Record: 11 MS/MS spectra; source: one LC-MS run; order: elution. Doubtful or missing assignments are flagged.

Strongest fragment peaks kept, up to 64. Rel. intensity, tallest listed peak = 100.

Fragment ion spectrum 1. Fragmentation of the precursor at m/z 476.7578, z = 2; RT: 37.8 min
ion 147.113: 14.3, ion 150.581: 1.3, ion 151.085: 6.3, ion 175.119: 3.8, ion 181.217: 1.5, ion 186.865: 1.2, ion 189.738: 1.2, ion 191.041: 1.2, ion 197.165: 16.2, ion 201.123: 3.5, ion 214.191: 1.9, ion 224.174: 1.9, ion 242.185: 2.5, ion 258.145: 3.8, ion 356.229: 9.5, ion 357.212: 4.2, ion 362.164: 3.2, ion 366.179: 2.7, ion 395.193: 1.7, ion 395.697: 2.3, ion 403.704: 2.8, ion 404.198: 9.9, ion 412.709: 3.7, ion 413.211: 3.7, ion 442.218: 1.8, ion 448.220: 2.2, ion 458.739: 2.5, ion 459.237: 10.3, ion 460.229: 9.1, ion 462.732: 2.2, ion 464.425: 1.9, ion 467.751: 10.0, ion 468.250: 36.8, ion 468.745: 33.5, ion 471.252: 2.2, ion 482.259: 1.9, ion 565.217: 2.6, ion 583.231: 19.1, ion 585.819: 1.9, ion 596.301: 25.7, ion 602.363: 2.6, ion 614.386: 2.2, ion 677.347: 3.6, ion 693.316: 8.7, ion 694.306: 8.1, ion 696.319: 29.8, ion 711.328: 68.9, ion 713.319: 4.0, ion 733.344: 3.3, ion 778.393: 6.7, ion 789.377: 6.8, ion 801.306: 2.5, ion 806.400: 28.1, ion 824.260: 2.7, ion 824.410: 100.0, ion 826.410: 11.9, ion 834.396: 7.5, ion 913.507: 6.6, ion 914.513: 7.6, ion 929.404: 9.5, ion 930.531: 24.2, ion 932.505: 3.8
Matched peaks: 147.113 -> y1 | 482.259 -> y4 | 596.301 -> y5 | 711.328 -> y6 | 824.410 -> y7 | 412.709 -> y7^2 | 242.185 -> b2 | 357.212 -> b3 | 471.252 -> b4 | 806.400 -> b7 | 403.704 -> b7^2 | 693.316 -> y6-H2O | 694.306 -> y6-NH3 | 404.198 -> y7-NH3^2 | 224.174 -> b2-H2O | 789.377 -> b7-NH3 | 395.193 -> b7-NH3^2 | 214.191 -> a2 | 467.751 -> parent-H2O^2 | 413.211 -> y7^2 M+1
Call: KIDNALEK plus a sodium ion in place of a proton (+21.982 Da), site not determined (very likely)
From protein: Small ribosomal subunit protein uS19 (rpsS, Q6MJ18)
Residues: 18-25
Taxon: Bdellovibrio bacteriovorus
Observed mass: 951.501 Da

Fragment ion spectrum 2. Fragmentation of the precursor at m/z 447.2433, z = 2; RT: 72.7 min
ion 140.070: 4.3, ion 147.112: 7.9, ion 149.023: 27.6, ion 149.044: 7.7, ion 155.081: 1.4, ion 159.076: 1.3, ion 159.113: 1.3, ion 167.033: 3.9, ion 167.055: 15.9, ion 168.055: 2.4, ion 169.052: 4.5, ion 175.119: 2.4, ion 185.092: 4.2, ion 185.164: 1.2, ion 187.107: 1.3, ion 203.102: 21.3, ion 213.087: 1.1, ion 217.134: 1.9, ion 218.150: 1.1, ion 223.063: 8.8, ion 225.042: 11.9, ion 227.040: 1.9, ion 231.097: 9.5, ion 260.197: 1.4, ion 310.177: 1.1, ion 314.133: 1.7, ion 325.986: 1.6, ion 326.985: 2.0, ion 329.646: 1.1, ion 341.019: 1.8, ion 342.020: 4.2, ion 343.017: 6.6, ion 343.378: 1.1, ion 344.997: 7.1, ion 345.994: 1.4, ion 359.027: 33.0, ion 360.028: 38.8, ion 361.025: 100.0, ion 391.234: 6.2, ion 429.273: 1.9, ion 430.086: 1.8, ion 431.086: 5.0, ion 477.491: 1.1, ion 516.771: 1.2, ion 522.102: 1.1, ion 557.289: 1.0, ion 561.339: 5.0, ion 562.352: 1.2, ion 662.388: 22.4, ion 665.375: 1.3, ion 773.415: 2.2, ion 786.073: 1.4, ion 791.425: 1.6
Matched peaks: 147.112 -> y1 | 391.234 -> y3 | 561.339 -> y5 | 662.388 -> y6 | 791.425 -> y7 | 231.097 -> b2 | 773.415 -> y7-H2O | 213.087 -> b2-H2O | 314.133 -> b3-H2O | 203.102 -> a2
Call: TETLGPFK isolated at M+1 (near certain)
Formula: C41H65N9O13
Matched intensity: 20%
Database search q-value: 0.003
From protein: 1-acyl-sn-glycerol-3-phosphate acyltransferase (B9G79_09835, A0A1Z3N8Q4)
Residues: 158-165
Taxon: Bdellovibrio bacteriovorus
Observed mass: 892.472 Da (M+1 peak)

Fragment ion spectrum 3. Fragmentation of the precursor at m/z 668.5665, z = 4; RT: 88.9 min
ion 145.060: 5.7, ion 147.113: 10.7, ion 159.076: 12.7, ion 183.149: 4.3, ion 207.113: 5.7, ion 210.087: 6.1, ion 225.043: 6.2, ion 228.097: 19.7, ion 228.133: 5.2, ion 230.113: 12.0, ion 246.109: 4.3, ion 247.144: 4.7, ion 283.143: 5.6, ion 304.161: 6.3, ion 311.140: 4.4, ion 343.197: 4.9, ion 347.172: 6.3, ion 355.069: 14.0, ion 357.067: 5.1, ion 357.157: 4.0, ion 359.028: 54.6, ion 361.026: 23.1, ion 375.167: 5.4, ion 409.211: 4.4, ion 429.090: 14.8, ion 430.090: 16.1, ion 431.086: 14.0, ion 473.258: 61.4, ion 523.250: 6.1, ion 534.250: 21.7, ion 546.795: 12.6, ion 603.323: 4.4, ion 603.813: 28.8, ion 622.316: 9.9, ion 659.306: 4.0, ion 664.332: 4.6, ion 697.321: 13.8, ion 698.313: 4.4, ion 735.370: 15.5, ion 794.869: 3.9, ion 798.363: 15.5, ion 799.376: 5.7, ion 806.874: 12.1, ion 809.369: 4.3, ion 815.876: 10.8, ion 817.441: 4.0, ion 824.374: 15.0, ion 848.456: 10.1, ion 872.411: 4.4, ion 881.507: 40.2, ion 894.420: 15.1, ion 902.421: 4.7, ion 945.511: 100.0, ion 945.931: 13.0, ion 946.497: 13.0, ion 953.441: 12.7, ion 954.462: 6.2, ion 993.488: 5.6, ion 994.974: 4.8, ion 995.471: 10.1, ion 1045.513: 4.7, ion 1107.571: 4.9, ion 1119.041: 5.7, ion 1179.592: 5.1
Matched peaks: 147.113 -> y1 | 409.211 -> y3 | 523.250 -> y4 | 622.316 -> y5 | 824.374 -> y7 | 798.363 -> y13^2 | 902.421 -> y15^2 | 945.931 -> y16^2 | 995.471 -> y17^2 | 145.060 -> b2 | 794.869 -> b14-NH3^2
Call: SGQYFVVSAHREEN[Deamidated]IESDVNFDK (likely); alternatively SGQYFVVSAHREENIESDVNFDK isolated at M+1 (long shot)
The 1 Da shift has two readings: isotope or deamidation.
From protein: Capsular polysaccharide synthesis enzyme Cap5G (capG, Q6MME0)
Residues: 196-218
Taxon: Bdellovibrio bacteriovorus
Observed mass: 2670.237 Da

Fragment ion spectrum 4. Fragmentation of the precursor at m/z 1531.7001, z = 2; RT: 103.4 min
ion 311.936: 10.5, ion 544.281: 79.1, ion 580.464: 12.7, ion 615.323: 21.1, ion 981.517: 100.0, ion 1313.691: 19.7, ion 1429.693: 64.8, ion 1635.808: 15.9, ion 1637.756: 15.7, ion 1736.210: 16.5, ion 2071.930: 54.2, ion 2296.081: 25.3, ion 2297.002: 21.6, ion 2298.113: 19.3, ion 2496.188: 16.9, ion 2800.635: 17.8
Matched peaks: 544.281 -> y5 | 615.323 -> y6 | 981.517 -> y10 | 1429.693 -> y14 | 2296.081 -> y24
Call: YNVGFNAPGAPEAGATN[Deamidated]GYNNPPTAAPGNTR isolated at M+1 (toss-up)
Observed mass: 3061.386 Da (M+1 peak)

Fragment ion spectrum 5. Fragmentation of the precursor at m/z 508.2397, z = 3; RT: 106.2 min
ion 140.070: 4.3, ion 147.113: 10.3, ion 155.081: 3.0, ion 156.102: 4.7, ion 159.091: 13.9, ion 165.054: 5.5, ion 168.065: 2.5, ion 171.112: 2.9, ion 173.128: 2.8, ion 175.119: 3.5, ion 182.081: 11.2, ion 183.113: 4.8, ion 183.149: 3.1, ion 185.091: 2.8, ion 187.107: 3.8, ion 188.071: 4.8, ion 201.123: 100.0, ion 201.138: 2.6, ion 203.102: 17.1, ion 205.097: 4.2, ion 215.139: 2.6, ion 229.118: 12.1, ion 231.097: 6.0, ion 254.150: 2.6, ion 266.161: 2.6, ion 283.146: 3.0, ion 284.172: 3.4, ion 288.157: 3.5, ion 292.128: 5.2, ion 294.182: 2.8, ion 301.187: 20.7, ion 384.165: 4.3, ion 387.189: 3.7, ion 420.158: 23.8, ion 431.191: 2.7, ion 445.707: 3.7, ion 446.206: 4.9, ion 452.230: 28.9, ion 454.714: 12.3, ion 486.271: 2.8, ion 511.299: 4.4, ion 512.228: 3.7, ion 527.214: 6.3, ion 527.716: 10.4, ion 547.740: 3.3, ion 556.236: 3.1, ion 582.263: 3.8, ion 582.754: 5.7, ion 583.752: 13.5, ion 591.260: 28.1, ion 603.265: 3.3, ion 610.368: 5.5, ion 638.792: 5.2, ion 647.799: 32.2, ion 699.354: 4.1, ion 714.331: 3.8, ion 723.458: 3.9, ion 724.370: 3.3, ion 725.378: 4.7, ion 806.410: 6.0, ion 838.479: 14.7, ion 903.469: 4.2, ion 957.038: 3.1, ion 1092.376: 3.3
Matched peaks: 147.113 -> y1 | 301.187 -> y3 | 486.271 -> y5 | 454.714 -> y9^2 | 512.228 -> y10^2 | 547.740 -> y11^2 | 591.260 -> y12^2 | 647.799 -> y13^2 | 229.118 -> b2 | 187.107 -> y2-NH3 | 445.707 -> y9-H2O^2 | 582.754 -> y12-NH3^2 | 638.792 -> y13-H2O^2 | 201.123 -> a2 | 155.081 -> int PG | 171.112 -> int VA | 387.189 -> int LSAD
Call: DILSADADVVANPGK + a calcium ion in place of two protons (+37.947 Da) (site open) (very likely)
Observed mass: 1521.697 Da

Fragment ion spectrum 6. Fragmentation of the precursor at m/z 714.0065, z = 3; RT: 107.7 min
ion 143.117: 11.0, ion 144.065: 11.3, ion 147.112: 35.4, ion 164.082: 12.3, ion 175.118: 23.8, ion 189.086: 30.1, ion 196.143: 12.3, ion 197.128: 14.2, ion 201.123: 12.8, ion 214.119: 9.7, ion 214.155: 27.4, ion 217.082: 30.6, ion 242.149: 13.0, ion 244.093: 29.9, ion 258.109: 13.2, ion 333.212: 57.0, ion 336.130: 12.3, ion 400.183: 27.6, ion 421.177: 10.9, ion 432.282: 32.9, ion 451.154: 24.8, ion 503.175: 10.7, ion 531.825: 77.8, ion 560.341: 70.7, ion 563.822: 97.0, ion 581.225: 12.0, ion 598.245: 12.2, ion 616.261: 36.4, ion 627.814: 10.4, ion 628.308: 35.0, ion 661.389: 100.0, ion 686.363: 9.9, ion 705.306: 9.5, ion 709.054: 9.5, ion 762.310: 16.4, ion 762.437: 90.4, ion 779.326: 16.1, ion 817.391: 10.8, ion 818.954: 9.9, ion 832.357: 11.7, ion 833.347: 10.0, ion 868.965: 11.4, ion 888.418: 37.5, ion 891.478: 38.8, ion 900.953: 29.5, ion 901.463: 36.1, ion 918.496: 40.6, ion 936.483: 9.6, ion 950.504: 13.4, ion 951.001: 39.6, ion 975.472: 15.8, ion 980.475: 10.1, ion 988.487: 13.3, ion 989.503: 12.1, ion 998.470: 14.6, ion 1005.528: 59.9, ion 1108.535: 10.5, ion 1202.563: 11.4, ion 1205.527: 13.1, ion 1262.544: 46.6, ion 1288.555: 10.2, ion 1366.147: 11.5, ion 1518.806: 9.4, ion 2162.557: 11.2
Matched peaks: 147.112 -> y1 | 333.212 -> y3 | 432.282 -> y4 | 560.341 -> y6 | 661.389 -> y7 | 762.437 -> y8 | 891.478 -> y9 | 1005.528 -> y10 | 217.082 -> b2 | 503.175 -> b5 | 616.261 -> b6 | 779.326 -> b7 | 988.487 -> y10-NH3 | 598.245 -> b6-H2O | 832.357 -> b8-H2O | 189.086 -> a2 | 214.119 -> int VN | 244.093 -> int NE | 258.109 -> int AAD | 400.183 -> int N[Deamidated]GNL
Call: DTN[Deamidated]GNLYAADVNETTGAVSVK (likely); alternatively DTNGN[Deamidated]LYAADVNETTGAVSVK (long shot)
These differ only in where the modification sits.
From protein: Flagellin (fliC, P04949)
Residues: 322-342
Taxon: Escherichia coli
Observed mass: 2138.998 Da

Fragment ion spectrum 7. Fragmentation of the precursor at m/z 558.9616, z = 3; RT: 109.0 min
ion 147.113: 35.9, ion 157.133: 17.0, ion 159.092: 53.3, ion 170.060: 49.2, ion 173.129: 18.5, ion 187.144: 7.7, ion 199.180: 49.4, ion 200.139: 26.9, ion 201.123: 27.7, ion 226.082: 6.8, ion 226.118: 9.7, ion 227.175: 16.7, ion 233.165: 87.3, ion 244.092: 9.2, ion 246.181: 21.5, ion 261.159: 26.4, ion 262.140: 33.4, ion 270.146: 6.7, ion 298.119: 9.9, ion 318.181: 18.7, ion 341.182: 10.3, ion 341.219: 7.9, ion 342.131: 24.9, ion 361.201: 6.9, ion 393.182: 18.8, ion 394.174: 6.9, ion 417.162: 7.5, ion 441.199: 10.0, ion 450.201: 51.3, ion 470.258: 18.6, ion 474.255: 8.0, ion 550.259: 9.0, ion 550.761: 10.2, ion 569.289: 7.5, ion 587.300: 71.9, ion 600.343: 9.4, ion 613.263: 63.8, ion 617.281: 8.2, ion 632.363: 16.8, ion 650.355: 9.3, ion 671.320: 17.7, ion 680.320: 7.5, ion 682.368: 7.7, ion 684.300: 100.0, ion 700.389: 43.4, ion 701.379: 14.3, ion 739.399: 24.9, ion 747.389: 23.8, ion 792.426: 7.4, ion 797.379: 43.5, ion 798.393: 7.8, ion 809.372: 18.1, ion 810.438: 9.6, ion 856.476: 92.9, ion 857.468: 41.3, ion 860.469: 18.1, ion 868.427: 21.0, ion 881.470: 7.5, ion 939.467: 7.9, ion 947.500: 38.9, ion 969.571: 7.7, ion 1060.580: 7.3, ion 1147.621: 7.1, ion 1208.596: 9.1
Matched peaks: 147.113 -> y1 | 632.363 -> y5 | 747.389 -> y6 | 860.469 -> y7 | 947.500 -> y8 | 474.255 -> y8^2 | 1060.580 -> y9 | 1147.621 -> y10 | 200.139 -> y2-H2O | 201.123 -> y2-NH3 | 298.119 -> b2-NH3 | 159.092 -> imm W
Call: WQGGVSLSLDK[Carboxymethyl]DIAK (likely)
Observed mass: 1673.863 Da

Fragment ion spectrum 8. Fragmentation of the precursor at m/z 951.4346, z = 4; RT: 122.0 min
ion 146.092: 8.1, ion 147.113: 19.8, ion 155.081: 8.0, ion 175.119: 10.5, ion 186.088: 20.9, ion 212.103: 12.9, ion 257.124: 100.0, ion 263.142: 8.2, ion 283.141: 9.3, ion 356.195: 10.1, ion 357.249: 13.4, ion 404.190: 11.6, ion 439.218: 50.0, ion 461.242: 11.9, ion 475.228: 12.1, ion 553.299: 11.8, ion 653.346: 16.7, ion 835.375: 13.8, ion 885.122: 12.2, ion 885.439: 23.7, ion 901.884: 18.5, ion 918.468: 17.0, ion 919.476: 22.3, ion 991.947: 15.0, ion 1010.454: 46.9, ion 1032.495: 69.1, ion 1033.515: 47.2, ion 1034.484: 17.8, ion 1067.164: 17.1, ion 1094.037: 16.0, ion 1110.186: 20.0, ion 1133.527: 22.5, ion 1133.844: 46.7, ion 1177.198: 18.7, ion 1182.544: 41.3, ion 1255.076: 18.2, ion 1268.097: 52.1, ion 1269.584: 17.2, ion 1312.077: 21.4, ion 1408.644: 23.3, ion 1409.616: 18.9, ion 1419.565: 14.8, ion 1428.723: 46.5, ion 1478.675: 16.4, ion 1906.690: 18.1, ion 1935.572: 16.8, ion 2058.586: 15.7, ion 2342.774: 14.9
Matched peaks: 147.113 -> y1 | 439.218 -> y3 | 653.346 -> y5 | 885.439 -> y7 | 1032.495 -> y8 | 1408.644 -> y11 | 1268.097 -> y21^2 | 257.124 -> b3 | 404.190 -> b4 | 475.228 -> b5 | 283.141 -> int PNA
Call: AGQFAEDAGPNAHPVRPESC[Carbamidomethyl]MAVDNFFTMTIYEK isolated at M+2 (likely); alternatively AGQFAEDAGPN[Deamidated]AHPVRPESC[Carbamidomethyl]MAVDNFFTMTIYEK isolated at M+1 (long shot)
The 1 Da shift has two readings: isotope or deamidation.
From protein: Aminopeptidase N (B9G79_06635, A0A1Z3N738)
Residues: 348-381
Taxon: Bdellovibrio bacteriovorus
Observed mass: 3801.709 Da (M+2 peak)

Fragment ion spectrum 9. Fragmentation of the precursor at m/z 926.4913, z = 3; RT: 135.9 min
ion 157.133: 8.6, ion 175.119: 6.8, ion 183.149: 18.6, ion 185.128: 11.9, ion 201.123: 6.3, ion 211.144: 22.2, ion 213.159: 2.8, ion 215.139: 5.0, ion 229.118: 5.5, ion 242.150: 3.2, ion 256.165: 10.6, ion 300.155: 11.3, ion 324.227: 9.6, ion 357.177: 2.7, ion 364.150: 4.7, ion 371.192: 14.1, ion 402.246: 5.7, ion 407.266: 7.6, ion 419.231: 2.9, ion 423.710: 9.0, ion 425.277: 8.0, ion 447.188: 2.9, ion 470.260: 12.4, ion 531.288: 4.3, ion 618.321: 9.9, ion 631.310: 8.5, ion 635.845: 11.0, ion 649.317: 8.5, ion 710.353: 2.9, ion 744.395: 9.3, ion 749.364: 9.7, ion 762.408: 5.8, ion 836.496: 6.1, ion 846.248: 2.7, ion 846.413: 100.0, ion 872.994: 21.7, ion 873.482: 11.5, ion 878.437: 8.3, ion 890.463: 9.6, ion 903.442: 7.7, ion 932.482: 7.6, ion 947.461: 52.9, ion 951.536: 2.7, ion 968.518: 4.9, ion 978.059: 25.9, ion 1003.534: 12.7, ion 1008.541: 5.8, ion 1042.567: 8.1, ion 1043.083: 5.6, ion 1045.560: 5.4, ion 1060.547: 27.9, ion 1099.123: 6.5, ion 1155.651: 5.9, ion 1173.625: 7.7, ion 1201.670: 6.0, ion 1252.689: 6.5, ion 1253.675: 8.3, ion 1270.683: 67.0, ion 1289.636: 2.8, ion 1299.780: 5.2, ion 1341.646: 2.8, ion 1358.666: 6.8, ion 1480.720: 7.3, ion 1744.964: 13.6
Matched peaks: 175.119 -> y1 | 402.246 -> y4 | 531.288 -> y5 | 618.321 -> y6 | 749.364 -> y7 | 846.413 -> y8 | 423.710 -> y8^2 | 947.461 -> y9 | 1060.547 -> y10 | 1173.625 -> y11 | 185.128 -> b2 | 256.165 -> b3 | 419.231 -> b4 | 649.317 -> b6 | 762.408 -> b7 | 890.463 -> b8 | 1003.534 -> b9 | 1289.636 -> b12 | 878.437 -> y17-NH3^2 | 631.310 -> b6-H2O | 744.395 -> b7-H2O | 1358.666 -> b13-H2O | 157.133 -> a2 | 201.123 -> int SL | 215.139 -> int TI | 229.118 -> int LD | 242.150 -> int IQ | 300.155 -> int EVA | 357.177 -> int QLD | 364.150 -> int AYE | 371.192 -> int GSLP[Oxidation] | 425.277 -> int LLTP | 447.188 -> int MSEV | 470.260 -> int IQLD
Call: AIAYETIQLDNGSLP[Oxidation]LLTPMSEVAGR isolated at M+2 (very likely)
Formula: C121H199N31O41S
Matched intensity: 57%
Observed mass: 2776.452 Da (M+2 peak)

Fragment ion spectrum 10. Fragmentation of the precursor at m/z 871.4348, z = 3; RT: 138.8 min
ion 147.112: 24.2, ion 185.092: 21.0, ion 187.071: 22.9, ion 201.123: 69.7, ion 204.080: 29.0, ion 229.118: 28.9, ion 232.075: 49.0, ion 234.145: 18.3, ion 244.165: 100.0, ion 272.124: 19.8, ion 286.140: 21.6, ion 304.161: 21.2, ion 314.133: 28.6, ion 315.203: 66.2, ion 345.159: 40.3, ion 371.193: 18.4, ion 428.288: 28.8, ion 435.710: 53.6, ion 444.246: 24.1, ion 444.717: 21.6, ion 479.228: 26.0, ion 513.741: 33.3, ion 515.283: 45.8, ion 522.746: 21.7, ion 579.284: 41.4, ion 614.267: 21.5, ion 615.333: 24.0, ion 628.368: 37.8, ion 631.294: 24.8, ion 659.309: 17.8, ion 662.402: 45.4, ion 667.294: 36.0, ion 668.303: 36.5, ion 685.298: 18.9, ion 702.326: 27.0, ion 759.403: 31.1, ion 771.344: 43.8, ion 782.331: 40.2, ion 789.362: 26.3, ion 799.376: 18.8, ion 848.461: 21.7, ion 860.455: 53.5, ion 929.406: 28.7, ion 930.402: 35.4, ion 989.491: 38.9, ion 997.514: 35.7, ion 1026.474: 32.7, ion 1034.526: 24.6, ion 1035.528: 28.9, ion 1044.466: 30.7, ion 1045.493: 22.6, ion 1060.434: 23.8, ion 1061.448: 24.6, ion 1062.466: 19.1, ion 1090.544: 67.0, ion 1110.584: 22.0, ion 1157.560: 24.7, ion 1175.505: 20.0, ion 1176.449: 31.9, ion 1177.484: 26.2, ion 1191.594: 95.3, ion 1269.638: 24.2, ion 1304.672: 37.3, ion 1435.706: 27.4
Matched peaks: 147.112 -> y1 | 244.165 -> y2 | 315.203 -> y3 | 444.246 -> y4 | 515.283 -> y5 | 628.368 -> y6 | 759.403 -> y7 | 860.455 -> y8 | 989.491 -> y9 | 1090.544 -> y10 | 1191.594 -> y11 | 1304.672 -> y12 | 1435.706 -> y13 | 232.075 -> b2 | 345.159 -> b3 | 631.294 -> b6 | 702.326 -> b7 | 789.362 -> b8 | 614.267 -> b6-NH3 | 685.298 -> b7-NH3 | 771.344 -> b8-H2O | 1157.560 -> b12-H2O | 204.080 -> a2 | 201.123 -> int SL | 272.124 -> int AEA
Call: C[Carbamidomethyl]ALTNAASVSSLMLTTETMIAEAPK isolated at M+2 (near certain)
Formula: C109H188N28O39S3
Matched intensity: 49%
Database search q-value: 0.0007
From protein: Chaperonin GroEL (groEL, Q6MRI1)
Residues: 501-525
Taxon: Bdellovibrio bacteriovorus
Observed mass: 2611.283 Da (M+2 peak)

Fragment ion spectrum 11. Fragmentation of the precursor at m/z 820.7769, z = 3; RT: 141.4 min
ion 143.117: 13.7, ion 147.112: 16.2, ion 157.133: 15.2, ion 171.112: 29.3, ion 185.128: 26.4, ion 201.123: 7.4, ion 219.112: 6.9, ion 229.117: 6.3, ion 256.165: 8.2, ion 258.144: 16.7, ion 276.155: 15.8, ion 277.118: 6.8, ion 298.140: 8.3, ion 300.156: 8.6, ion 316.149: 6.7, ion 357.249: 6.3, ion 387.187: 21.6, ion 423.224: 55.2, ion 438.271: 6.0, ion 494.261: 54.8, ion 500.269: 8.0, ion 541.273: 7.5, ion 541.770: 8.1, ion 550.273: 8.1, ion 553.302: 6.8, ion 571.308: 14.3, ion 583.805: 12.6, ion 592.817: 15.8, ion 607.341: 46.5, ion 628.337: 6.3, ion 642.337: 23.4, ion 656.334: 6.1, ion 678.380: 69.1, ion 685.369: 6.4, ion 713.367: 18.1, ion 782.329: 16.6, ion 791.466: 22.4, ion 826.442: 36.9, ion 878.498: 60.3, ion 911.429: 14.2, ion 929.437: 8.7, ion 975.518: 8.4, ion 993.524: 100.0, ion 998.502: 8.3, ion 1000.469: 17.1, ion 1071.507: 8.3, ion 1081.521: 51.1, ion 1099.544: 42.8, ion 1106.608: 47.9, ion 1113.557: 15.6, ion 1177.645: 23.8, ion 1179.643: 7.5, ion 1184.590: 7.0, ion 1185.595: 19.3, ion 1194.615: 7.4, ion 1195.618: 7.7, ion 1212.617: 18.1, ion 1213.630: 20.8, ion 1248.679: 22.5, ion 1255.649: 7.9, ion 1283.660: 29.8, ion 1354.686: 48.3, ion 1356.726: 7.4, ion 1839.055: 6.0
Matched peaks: 147.112 -> y1 | 276.155 -> y2 | 423.224 -> y3 | 494.261 -> y4 | 607.341 -> y5 | 678.380 -> y6 | 791.466 -> y7 | 878.498 -> y8 | 993.524 -> y9 | 1106.608 -> y10 | 1177.645 -> y11 | 1248.679 -> y12 | 171.112 -> b2 | 713.367 -> b6 | 826.442 -> b7 | 998.502 -> b9 | 1099.544 -> b10 | 550.273 -> b10^2 | 1212.617 -> b11 | 1283.660 -> b12 | 642.337 -> b12^2 | 1354.686 -> b13 | 258.144 -> y2-H2O | 975.518 -> y9-H2O | 1081.521 -> b10-H2O | 541.273 -> b10-H2O^2 | 1194.615 -> b11-H2O | 143.117 -> a2 | 685.369 -> a6 | 157.133 -> int AL-CO | 185.128 -> int AL | 201.123 -> int SL | 219.112 -> int AF | 229.117 -> int LN[Deamidated] | 256.165 -> int LAA | 277.118 -> int FE | 298.140 -> int LDS-H2O | 300.156 -> int ALD | 316.149 -> int LDS | 387.187 -> int LN[Deamidated]GT | 541.770 -> b10-H2O^2 M+1 | 1195.618 -> b11-H2O M+1 | 1213.630 -> b11 M+1
Call: VALYEHLN[Deamidated]GTLAALDSLALAFEK (very likely)
Formula: C113H178N26O35
Matched intensity: 83%
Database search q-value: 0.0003
From protein: Aspartate ammonia-lyase (B9G79_04945, A0A1Z3N6C4)
Residues: 154-176
Taxon: Bdellovibrio bacteriovorus
Observed mass: 2459.309 Da

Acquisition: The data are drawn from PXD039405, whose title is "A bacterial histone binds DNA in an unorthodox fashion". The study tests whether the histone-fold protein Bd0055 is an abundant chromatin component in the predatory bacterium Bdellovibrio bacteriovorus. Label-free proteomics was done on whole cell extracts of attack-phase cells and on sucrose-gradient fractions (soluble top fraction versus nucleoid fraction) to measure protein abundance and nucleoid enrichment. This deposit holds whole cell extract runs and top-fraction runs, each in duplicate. Sample details: organism: Bdellovibrio bacteriovorus; material: cells; extract: whole cell extract; method: Q Exactive, HCD, 120 min gradient. Protease used: trypsin. Fragment ions were generated by HCD.